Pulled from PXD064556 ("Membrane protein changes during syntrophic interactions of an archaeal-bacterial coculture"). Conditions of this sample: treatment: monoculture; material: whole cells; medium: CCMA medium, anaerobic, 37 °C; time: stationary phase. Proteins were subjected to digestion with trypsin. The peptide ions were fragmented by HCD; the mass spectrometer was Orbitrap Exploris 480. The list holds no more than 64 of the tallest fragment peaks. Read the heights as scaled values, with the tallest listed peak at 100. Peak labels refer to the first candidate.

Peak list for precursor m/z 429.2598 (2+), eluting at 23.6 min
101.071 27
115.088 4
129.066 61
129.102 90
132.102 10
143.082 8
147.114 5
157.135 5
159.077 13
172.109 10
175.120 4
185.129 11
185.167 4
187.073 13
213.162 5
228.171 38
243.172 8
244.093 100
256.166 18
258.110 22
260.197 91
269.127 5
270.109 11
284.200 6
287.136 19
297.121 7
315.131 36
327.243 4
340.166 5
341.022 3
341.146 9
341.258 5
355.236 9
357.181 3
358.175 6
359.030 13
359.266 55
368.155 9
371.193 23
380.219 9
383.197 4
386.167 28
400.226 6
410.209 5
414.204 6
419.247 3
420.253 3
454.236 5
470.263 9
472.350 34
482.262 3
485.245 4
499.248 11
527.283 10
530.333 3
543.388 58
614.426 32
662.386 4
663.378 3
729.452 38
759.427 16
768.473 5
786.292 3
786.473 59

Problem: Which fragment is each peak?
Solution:
- 244.093: b(3)
- 260.197: y(2)
- 129.066: b(2)
- 786.473: y(8)
- 543.388: y(5)
- 359.266: y(3)
- 228.171: int. VK
- 729.452: y(7)
- 315.131: b(4)
- 472.350: y(4)
- 614.426: y(6)
- 386.167: b(5)
- 101.071: a(2)
- 371.193: int. DAAI
- 258.110: int. DAA
- 287.136: a(4)
- 256.166: int. AAI
- 187.073: int. DA
- 159.077: int. DA-28
- 499.248: b(6)
- 185.129: int. AI
- 132.102: y(1)
- 355.236: int. AAIV
- 368.155: b(5)-18
- 243.172: y(2)-17
- 143.082: int. AA
- 297.121: b(4)-18
- 284.200: int. AIV
- 358.175: a(5)
- 341.258: y(3)-18
- 157.135: int. AI-28
- 213.162: int. IV
- 115.088: int. AA-28
- 185.167: int. IV-28
- 420.253: parent-18^2

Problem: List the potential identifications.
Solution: AGDAAIVKL (prob. 99%)

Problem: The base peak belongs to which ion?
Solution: Peak m/z 244.093 -> b(3): the first 3 residues (AGD), charge 1+.

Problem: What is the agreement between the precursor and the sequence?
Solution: Taking 429.2582 as the calculated m/z, the error equals +3.8 ppm.